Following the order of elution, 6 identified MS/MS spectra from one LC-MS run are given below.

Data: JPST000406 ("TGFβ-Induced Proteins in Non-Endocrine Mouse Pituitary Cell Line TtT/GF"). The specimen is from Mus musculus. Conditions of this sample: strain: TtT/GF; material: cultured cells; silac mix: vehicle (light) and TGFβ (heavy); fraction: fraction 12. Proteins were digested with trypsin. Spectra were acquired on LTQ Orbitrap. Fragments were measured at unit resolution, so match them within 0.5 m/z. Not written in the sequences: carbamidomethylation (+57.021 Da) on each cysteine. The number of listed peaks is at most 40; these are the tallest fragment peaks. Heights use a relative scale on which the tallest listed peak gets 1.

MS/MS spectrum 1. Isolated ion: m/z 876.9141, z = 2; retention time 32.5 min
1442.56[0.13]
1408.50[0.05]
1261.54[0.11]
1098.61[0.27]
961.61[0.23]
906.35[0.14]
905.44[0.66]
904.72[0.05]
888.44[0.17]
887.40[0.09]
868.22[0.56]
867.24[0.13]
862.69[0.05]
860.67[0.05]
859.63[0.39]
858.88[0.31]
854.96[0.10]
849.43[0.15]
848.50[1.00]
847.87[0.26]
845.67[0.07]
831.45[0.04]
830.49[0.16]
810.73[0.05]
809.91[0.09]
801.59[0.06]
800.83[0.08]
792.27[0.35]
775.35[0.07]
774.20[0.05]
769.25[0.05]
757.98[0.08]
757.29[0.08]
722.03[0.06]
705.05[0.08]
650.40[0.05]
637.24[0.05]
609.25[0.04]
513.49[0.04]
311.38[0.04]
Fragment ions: 311.38 = y(3) +ASK[Label:13C(6)]; 513.49 = y(5) +SD; 650.40 = y(6) +H; 848.50 = y(8) +PT; 961.61 = y(9) +I; 1098.61 = y(10) +H; 1261.54 = y(11) +Y; 705.05 = y(12)++ +F; 769.25 = y(13)++ +E; 792.27 = b(6); 905.44 = b(7) +I; 1442.56 = b(12); 722.03 = b(12)++; 757.29 = b(13)++ +A; 800.83 = b(14)++ +S; 830.49 = y(8)-H2O; 637.24 = b(5)-H2O; 774.20 = b(6)-H2O; 775.35 = b(6)-NH3; 887.40 = b(7)-H2O; 888.44 = b(7)-NH3; 868.22 = parent-H2O++; 849.43 = y(8) isotope; 906.35 = b(7) isotope
Peptide: NTEFYHIPTHSDASK[Label:13C(6)] (confidence 0.99)
Explained intensity: 72%
Cleavages seen: 11 of 14
Order not fixed by the main ion series: N1-T2, P8-T9, S11-D12

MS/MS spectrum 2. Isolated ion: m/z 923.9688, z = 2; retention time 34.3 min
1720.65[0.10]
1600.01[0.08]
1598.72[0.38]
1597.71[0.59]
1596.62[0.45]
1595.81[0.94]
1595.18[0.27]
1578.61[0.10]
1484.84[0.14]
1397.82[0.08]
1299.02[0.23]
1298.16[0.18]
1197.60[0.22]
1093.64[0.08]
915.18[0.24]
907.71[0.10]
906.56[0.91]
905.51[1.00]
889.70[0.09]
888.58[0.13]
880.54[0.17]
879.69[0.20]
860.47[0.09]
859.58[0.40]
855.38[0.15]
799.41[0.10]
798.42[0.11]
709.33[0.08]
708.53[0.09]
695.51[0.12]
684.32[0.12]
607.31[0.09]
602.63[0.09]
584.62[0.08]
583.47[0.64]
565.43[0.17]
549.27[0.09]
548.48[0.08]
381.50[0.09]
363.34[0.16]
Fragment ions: 363.34 = y(3) +LPK[Label:13C(6)]; 1197.60 = y(10); 1397.82 = y(12) +VT; 1595.81 = y(14) +PT; 798.42 = y(14)++; 855.38 = y(15)++ +N; 549.27 = b(5); 1484.84 = b(13); 1597.71 = b(14) +L; 915.18 = parent-H2O++; 1596.62 = y(14) isotope; 1598.72 = b(14) isotope
Peptide: HNPTVTGQQEQTYLPK[Label:13C(6)] (confidence 0.90)
Explained intensity: 38%
Cleavages seen: 7 of 15
Order not fixed by the main ion series: P3-T4, G7-Y13, P15-K16

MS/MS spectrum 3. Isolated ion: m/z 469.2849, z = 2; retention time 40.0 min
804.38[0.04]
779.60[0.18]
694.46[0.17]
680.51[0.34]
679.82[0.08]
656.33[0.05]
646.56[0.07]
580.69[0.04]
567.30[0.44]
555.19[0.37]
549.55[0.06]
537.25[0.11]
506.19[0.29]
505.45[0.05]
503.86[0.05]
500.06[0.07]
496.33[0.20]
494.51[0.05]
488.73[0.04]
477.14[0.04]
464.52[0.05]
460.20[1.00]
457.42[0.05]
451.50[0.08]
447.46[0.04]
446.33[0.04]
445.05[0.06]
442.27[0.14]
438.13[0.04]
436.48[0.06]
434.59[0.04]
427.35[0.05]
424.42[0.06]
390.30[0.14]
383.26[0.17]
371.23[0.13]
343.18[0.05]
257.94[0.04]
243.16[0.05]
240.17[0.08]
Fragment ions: 383.26 = y(3) +TEK[Label:13C(6)]; 496.33 = y(4) +L; 567.30 = y(5) +A; 680.51 = y(6) +L; 779.60 = y(7) +V; 390.30 = y(7)++; 371.23 = b(4); 442.27 = b(5) +A; 555.19 = b(6) +L; 656.33 = b(7) +T; 240.17 = b(3)-H2O; 460.20 = parent-H2O++
Peptide: GTVLALTEK[Label:13C(6)] (confidence 0.99)
Explained intensity: 63%
Cleavages seen: 6 of 8
Order not fixed by the main ion series: G1-T2, E8-K9

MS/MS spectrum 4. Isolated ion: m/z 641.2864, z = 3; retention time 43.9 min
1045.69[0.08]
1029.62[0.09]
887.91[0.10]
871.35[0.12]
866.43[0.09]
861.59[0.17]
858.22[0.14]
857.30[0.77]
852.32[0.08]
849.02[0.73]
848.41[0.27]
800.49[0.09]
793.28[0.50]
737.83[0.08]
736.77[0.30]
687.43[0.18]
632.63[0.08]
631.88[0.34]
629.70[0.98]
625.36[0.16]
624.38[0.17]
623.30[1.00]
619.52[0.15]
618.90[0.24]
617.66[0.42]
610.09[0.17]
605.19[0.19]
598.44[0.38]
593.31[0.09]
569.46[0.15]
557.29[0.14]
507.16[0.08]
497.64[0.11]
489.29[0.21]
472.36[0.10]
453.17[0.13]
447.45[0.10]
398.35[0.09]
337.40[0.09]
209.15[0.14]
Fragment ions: 593.31 = y(4); 447.45 = y(6)++ +NW; 557.29 = y(8)++ +GY; 687.43 = y(10)++ +ME; 736.77 = y(11)++ +V; 793.28 = y(12)++ +L; 857.30 = y(13)++ +Q; 617.66 = y(14)+++ +H; 209.15 = b(2) +AH; 866.43 = b(8); 1029.62 = b(9) +Y; 871.35 = b(14)++; 848.41 = b(8)-H2O or y(13)-H2O++
Peptide: AHQLVMEGYNWCHDR[Label:13C(6)] (confidence 0.99)
Explained intensity: 34%
Cleavages seen: 10 of 14
Order not fixed by the main ion series: M6-E7, N10-W11, C12-D14

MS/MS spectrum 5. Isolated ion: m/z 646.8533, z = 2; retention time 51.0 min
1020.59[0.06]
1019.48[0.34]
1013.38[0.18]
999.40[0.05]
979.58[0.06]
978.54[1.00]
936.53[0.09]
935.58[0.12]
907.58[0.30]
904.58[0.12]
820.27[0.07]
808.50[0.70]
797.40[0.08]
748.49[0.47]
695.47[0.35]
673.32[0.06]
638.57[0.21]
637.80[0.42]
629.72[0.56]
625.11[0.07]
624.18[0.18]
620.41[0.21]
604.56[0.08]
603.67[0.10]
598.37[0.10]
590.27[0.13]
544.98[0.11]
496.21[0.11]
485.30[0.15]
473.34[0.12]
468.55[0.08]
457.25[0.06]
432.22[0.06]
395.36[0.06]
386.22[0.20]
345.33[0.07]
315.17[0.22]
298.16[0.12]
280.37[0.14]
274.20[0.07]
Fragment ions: 280.37 = y(2) +VR[Label:13C(6)]; 395.36 = y(3) +D; 496.21 = y(4) +T; 695.47 = y(6) +AQ; 808.50 = y(7) +L; 907.58 = y(8) +V; 978.54 = y(9) +A; 315.17 = b(2) +WQ; 386.22 = b(3) +A; 485.30 = b(4) +V; 598.37 = b(5) +L; 797.40 = b(7) +AQ; 544.98 = y(10)-H2O++; 298.16 = b(2)-NH3; 457.25 = a(4); 637.80 = parent-H2O++; 979.58 = y(9) isotope
Peptide: WQAVLAQTDVR[Label:13C(6)] (confidence 0.99)
Explained intensity: 54%
Cleavages seen: 7 of 10
Order not fixed by the main ion series: W1-Q2, A6-Q7, V10-R11

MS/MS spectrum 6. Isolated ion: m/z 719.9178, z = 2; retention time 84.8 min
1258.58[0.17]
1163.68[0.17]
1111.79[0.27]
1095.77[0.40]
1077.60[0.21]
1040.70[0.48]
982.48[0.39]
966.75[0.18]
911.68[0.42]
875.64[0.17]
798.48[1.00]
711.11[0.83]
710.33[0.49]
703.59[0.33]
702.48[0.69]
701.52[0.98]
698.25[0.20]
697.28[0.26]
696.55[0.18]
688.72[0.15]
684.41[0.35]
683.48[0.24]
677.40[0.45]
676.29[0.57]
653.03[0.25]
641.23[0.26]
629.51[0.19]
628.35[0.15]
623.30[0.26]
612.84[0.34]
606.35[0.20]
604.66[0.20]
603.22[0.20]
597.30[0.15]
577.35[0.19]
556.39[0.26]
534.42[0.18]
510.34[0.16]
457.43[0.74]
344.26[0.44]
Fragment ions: 344.26 = y(2) +YR[Label:13C(6)]; 457.43 = y(3) +L; 556.39 = y(4) +V; 684.41 = y(5) +Q; 798.48 = y(6) +N; 911.68 = y(7) +L; 1040.70 = y(8) +E; 1111.79 = y(9) +A; 612.84 = y(10)++ +L; 641.23 = b(6); 982.48 = b(9) +NQV; 1095.77 = b(10) +L; 1258.58 = b(11) +Y; 510.34 = b(5)-H2O; 623.30 = b(6)-H2O; 1077.60 = b(10)-H2O; 711.11 = parent-H2O++
Peptide: LTLAELNQVLYR[Label:13C(6)] (confidence 0.99)
Explained intensity: 51%
Cleavages seen: 10 of 11
Order not fixed by the main ion series: L1-T2